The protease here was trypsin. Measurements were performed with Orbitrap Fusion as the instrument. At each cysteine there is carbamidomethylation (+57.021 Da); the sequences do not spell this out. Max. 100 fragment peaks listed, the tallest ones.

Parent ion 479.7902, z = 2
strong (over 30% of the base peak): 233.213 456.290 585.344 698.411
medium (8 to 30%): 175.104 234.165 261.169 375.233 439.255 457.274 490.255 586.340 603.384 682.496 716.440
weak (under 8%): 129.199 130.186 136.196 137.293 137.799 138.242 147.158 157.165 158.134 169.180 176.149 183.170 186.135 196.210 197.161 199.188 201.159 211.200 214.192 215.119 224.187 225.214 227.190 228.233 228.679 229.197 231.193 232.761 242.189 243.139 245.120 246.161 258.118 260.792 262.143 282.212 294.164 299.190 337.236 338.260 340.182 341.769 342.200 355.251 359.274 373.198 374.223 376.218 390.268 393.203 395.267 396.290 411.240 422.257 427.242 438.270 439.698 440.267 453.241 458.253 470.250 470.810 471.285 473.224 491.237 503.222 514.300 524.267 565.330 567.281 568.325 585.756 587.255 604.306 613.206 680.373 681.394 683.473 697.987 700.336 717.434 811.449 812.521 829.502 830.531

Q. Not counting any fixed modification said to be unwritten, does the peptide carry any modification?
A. No reportable modification.

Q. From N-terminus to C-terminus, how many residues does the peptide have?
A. It has 8 residues.

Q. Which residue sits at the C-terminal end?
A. R, that is, arginine.

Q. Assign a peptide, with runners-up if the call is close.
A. FIIEPLAR
Confidence: 0.98

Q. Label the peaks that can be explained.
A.
246.16  y2
456.29  y4
585.34  y5
698.41  y6
261.17  b2
342.20  y3-NH3
439.26  y4-NH3
568.33  y5-NH3
681.39  y6-NH3
470.81  prec-H2O++
471.29  prec-NH3++
586.34  y5 isotope

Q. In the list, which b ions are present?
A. b2.